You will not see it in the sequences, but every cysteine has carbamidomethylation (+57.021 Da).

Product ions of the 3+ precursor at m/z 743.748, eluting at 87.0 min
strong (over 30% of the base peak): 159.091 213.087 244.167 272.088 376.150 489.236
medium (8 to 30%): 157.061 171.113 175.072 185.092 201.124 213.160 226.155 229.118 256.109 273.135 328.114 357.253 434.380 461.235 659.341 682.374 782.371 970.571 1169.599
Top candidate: SSDPDYLVAVDKWLAVLLPK, tentative
Peak labels: y2 = 244.167; y3 = 357.253; y17^2 = 970.571; b2 = 175.072; y2-H2O = 226.155; b2-H2O = 157.061; b3-H2O = 272.088; internal DPD = 328.114; internal PDY = 376.150; internal PDYL = 489.236; internal PDYLVA = 659.341; Imm-W = 159.091

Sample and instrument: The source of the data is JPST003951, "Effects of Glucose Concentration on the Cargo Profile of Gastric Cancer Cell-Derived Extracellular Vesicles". The sample was prepared from Mus musculus. Proteins were cut into peptides with trypsin. Spectrometer: Q Exactive.